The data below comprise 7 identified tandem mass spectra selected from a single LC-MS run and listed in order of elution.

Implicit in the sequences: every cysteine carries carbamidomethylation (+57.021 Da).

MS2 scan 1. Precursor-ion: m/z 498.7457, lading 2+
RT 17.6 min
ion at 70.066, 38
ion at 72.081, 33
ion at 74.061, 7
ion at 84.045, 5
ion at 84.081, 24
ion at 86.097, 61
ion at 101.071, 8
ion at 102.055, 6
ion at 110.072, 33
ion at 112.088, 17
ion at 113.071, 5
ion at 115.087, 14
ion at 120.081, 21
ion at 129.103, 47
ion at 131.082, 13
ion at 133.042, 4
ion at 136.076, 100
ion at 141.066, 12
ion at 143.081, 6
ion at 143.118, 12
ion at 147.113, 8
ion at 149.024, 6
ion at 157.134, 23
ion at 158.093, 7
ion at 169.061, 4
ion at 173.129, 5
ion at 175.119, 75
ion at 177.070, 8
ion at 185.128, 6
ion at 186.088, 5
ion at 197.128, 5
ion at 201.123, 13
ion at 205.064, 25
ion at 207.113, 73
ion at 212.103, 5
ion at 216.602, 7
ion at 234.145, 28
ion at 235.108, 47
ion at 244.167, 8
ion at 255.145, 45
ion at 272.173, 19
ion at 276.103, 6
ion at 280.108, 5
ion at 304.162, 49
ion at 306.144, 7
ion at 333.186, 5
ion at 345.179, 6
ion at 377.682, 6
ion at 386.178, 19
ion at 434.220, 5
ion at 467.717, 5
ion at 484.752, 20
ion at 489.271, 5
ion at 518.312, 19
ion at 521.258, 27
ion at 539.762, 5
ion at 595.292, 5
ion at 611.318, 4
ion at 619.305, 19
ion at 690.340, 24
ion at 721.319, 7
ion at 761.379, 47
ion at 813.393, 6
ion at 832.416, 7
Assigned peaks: 175.119 y1+; 304.162 y2+; 619.305 y5+; 690.340 y6+; 761.379 y7+; 832.416 y8+; 235.108 b2+; 306.144 b3+; 158.093 y1-NH3+; 207.113 a2+; 115.087 AA-CO internal; 143.081 AA internal; 173.129 TV-CO internal; 201.123 TV internal; 72.081 imm. V; 74.061 imm. T; 84.045 imm. E-H2O; 102.055 imm. E; 112.088 imm. R-NH3; 136.076 imm. Y
Match: YAAATVDER with an M+1 precursor
ID confidence: 99%
Chemical formula: C42H66N12O16
Protein: Uncharacterized protein (FRAAL3309, Q0RKK5)
Order taken from the database: T5-D7

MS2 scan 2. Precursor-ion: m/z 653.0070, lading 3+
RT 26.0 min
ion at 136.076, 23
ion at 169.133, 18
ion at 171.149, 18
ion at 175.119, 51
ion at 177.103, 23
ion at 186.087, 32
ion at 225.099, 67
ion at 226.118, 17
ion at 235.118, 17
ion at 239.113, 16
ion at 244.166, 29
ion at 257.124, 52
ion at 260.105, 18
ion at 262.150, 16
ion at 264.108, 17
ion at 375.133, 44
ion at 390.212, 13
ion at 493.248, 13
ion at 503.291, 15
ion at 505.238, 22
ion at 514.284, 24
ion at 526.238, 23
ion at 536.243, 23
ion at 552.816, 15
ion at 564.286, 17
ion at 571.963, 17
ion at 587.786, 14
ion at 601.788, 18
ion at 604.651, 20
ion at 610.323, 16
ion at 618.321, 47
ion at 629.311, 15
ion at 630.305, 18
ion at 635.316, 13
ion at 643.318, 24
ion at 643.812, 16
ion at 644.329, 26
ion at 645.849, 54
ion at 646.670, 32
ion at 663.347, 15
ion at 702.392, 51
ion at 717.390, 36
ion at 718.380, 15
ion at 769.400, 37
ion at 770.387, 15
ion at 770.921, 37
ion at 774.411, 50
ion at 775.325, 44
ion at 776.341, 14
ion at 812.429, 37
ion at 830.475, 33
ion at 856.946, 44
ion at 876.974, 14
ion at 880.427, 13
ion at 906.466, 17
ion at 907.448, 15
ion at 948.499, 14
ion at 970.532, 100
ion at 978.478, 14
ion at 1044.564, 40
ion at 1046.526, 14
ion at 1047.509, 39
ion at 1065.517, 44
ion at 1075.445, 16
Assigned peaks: 175.119 y1+; 552.816 y11++; 645.849 y13++; 702.392 y14++; 770.921 y15++; 856.946 y17++; 604.651 y18+++; 226.118 b3-H2O+; 643.812 b14-H2O++; 646.670 prec-H2O+++
Match: GSVGDHLADRPAAGSPPVPR with an M+1 precursor
ID confidence: 90%
Chemical formula: C83H134N28O27
Protein: AAA+ ATPase domain-containing protein (FRAAL0242, Q0RU25)
Order taken from the database: G1-S2, G4-D5, A8-D9, R10-P19

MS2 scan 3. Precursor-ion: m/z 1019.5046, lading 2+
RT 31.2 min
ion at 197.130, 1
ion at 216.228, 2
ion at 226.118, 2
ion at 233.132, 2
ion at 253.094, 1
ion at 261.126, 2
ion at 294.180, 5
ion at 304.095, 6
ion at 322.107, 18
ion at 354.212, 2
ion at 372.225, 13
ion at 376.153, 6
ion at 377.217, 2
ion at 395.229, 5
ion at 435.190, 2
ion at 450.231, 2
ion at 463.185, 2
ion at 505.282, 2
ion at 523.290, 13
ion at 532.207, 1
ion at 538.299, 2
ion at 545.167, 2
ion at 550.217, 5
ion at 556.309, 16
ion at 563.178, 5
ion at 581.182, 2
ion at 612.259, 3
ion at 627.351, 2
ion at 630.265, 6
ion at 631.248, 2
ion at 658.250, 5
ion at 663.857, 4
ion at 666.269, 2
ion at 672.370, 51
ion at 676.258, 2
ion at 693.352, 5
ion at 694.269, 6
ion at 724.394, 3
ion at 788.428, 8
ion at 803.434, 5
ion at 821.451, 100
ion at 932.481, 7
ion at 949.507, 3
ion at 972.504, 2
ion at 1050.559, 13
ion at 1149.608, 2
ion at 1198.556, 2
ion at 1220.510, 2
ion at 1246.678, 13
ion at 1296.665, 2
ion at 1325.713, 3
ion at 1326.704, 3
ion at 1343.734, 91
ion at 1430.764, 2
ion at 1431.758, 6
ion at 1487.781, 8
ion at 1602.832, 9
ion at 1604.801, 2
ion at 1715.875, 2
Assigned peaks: 372.225 y3+; 556.309 y5+; 627.351 y6+; 724.394 y7+; 821.451 y8+; 949.507 y9+; 1050.559 y10+; 1246.678 y12+; 1343.734 y13+; 672.370 y13++; 1430.764 y14+; 1487.781 y15+; 322.107 b3+; 435.190 b4+; 550.217 b5+; 694.269 b7+; 354.212 y3-H2O+; 538.299 y5-H2O+; 803.434 y8-H2O+; 932.481 y9-NH3+; 1325.713 y13-H2O+; 1326.704 y13-NH3+; 663.857 y13-NH3++; 304.095 b3-H2O+; 532.207 b5-H2O+; 676.258 b7-H2O+; 197.130 PV internal; 226.118 QP internal; 233.132 M(ox)I-CO internal; 261.126 M(ox)I internal; 294.180 PPV internal; 376.153 M(ox)ID internal; 395.229 PPVT internal; 450.231 PPAPS internal; 463.185 SM(ox)ID internal; 523.290 PPVTQ internal; 1431.758 y14+ M+1
Match: SSM(ox)IDGSPPVTQPPAPSPQK with an M+1 precursor
ID confidence: 99%
Chemical formula: C87H141N23O31S
Protein: K(+)-insensitive pyrophosphate-energized proton pump (hppA, Q0RBI5)
Order taken from the database: S1-M3, P9-V10, P16-S17, P18-K20

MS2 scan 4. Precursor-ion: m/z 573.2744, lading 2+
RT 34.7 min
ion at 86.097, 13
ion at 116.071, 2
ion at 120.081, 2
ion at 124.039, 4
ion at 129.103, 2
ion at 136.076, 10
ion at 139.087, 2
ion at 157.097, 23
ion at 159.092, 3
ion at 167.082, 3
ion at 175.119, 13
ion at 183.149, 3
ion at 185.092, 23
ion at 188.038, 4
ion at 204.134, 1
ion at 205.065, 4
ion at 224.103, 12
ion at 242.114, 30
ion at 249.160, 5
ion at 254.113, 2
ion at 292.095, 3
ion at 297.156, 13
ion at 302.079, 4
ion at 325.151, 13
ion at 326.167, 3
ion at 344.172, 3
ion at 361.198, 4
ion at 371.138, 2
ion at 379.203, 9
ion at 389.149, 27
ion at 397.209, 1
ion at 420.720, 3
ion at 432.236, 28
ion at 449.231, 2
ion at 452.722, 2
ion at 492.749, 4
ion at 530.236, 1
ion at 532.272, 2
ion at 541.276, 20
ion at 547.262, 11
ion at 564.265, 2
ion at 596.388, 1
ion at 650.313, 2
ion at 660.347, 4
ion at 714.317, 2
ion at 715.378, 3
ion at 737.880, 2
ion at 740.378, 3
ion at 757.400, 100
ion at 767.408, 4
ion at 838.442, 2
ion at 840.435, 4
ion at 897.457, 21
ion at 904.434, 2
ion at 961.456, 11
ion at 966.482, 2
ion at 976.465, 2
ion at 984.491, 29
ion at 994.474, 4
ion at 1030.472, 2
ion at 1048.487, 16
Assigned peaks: 175.119 y1+; 361.198 y2+; 432.236 y3+; 547.262 y4+; 660.347 y5+; 757.400 y6+; 379.203 y6++; 904.434 y7+; 452.722 y7++; 961.456 y8+; 1048.487 y9+; 185.092 b2+; 242.114 b3+; 389.149 b4+; 714.317 b7+; 344.172 y2-NH3+; 530.236 y4-NH3+; 740.378 y6-NH3+; 840.435 y7-CH4SO+; 420.720 y7-CH4SO++; 897.457 y8-CH4SO+; 984.491 y9-CH4SO+; 1030.472 y9-H2O+; 167.082 b2-H2O+; 224.103 b3-H2O+; 325.151 b4-CH4SO+; 371.138 b4-H2O+; 650.313 b7-CH4SO+; 157.097 a2+; 541.276 prec-CH4SO++; 564.265 prec-H2O++; 205.065 GM(ox) internal; 292.095 SGM(ox) internal; 397.209 PIDA internal; 86.097 imm. L/I; 159.092 imm. W
Match: PSGM(ox)PIDAWR
ID confidence: 99%
Chemical formula: C50H76N14O15S
Protein: Molecular chaperone Hsp18 (Small heat shock protein) (Hsp18, Q0RIJ5)
Order taken from the database: none

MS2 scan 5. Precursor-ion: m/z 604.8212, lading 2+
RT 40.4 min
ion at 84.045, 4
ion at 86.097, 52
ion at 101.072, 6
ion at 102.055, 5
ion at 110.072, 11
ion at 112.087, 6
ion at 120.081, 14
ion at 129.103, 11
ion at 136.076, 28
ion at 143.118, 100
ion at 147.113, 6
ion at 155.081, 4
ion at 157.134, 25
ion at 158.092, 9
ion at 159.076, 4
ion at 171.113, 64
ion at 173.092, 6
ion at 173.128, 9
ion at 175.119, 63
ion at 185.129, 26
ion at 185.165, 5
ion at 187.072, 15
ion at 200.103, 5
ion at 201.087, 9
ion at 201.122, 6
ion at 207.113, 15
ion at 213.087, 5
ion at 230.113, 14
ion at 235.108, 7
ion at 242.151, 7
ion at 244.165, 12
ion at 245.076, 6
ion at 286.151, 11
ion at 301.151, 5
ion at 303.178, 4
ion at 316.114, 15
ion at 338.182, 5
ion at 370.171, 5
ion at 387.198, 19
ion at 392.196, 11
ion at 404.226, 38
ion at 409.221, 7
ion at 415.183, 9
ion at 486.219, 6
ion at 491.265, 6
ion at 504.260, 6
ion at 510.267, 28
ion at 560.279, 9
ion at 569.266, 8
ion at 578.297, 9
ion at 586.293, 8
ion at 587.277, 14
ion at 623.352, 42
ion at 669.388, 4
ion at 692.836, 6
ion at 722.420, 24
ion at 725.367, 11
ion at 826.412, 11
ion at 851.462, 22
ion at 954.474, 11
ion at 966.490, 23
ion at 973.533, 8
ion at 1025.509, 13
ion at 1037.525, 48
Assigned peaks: 175.119 y1+; 338.182 y2+; 409.221 y3+; 510.267 y4+; 623.352 y5+; 722.420 y6+; 851.462 y7+; 966.490 y8+; 1037.525 y9+; 171.113 b2+; 242.151 b3+; 486.219 b5+; 158.092 y1-NH3+; 392.196 y3-NH3+; 303.178 y5-H2O++; 143.118 a2+; 155.081 TA-H2O internal; 159.076 AD-CO internal; 173.092 TA internal; 187.072 AD internal; 207.113 AY-CO internal; 235.108 AY internal; 245.076 DE internal; 316.114 ADE internal; 415.183 VADE internal; 84.045 imm. E-H2O; 86.097 imm. L/I; 102.055 imm. E; 112.087 imm. R-NH3; 136.076 imm. Y
Match: AVADEVITAYR with an M+1 precursor
ID confidence: 99%
Chemical formula: C53H86N14O18
Protein: Glycosyltransferase (FRAAL1235, Q0RRC4)
Order taken from the database: A1-V2

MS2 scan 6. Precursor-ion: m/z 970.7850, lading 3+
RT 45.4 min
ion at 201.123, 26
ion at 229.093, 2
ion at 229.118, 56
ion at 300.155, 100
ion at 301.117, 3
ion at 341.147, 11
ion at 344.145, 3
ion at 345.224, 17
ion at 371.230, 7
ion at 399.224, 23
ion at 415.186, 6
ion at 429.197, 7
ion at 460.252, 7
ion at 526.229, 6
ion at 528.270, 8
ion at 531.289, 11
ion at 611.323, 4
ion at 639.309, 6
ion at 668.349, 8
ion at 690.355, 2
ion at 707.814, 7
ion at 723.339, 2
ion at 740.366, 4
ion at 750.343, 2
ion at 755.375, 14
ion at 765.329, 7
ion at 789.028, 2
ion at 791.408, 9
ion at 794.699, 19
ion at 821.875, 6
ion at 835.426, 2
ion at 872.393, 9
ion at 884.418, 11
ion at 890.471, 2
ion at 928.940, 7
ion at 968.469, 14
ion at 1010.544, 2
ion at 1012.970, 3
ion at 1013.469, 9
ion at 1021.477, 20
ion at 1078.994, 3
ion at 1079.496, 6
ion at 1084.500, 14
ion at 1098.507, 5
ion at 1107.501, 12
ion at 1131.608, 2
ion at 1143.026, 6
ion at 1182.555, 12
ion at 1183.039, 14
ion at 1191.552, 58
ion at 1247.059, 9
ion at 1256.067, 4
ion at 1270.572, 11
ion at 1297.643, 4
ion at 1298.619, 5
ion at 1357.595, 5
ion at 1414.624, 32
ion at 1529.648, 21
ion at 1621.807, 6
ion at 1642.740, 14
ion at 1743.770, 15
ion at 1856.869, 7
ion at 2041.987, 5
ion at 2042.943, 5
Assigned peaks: 345.224 y3+; 460.252 y4+; 531.289 y5+; 668.349 y6+; 755.375 y7+; 884.418 y8+; 1013.469 y9+; 1084.500 y10+; 1270.572 y12+; 1357.595 y13+; 1414.624 y14+; 707.814 y14++; 1529.648 y15+; 765.329 y15++; 1642.740 y16+; 821.875 y16++; 1743.770 y17+; 872.393 y17++; 1856.869 y18+; 928.940 y18++; 1021.477 y20++; 1078.994 y21++; 1107.501 y22++; 1143.026 y23++; 1191.552 y24++; 1256.067 y25++; 229.118 b2+; 300.155 b3+; 399.224 b4+; 528.270 b5+; 1012.970 y20-NH3++; 1098.507 y22-H2O++; 1182.555 y24-H2O++; 1183.039 y24-NH3++; 1247.059 y25-H2O++; 201.123 a2+; 371.230 a4+; 301.117 N(deam)GQ internal; 341.147 PAGN(deam) internal; 526.229 PAGN(deam)GQ internal; 1079.496 y21++ M+1
Match: DLAVEPAGN(deam)GQLTLDGSGEAEESHADAVR with an M+1 precursor
ID confidence: 90%
Chemical formula: C119H189N35O50
Protein: DNA polymerase I (polA, Q0RGY0)
Order taken from the database: D1-L2, G10-Q11, G18-E19, A27-R29

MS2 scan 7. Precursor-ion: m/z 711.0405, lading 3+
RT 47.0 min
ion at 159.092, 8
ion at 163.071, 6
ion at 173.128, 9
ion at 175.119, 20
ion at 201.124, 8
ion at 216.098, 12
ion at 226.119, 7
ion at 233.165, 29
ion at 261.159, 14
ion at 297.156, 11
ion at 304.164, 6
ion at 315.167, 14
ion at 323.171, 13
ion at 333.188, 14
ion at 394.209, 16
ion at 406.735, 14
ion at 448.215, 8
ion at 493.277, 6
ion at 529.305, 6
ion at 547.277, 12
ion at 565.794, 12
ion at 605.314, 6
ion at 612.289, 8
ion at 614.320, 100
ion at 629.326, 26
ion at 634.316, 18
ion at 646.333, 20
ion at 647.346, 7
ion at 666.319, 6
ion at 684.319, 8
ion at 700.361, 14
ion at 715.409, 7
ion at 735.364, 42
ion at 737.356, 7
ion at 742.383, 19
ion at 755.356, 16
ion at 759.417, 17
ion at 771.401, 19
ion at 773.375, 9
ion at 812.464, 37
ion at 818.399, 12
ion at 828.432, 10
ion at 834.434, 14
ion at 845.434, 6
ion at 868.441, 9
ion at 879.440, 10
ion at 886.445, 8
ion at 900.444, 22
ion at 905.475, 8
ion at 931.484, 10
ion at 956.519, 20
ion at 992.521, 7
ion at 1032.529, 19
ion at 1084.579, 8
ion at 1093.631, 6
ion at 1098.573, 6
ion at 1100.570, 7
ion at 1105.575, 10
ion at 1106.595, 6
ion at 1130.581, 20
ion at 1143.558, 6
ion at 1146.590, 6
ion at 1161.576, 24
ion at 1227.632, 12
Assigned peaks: 175.119 y1+; 304.164 y2+; 629.326 y5+; 315.167 y5++; 700.361 y6+; 771.401 y7+; 900.444 y8+; 1100.570 y10+; 529.305 b5+; 845.434 b9+; 612.289 y5-NH3+; 226.119 b2-H2O+; 1098.573 b12-H2O+; 742.383 b16-NH3++
Match: DKLTAASASIASIEAAPVEER with an M+2 precursor
ID confidence: 90%
Chemical formula: C90H153N25O34
Protein: Cellulose-binding protein (FRAAL5914, Q0RDD0)
Order taken from the database: D1-A5, A6-S9, I10-A11, S12-I13, P17-E19

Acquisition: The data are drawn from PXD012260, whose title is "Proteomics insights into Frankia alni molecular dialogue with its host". Sample from Frankia alni ACN14a. Proteomic profiling of the nitrogen-fixing actinobacterium Frankia alni ACN14a to define proteins involved in its molecular dialogue with its actinorhizal plant host. Proteins briefly run into SDS-PAGE, excised as a single band, trypsin-digested; peptides analysed by nanoLC-MS/MS on a Q Exactive HF. The sample: strain: ACN14a. Protein cleavage by trypsin.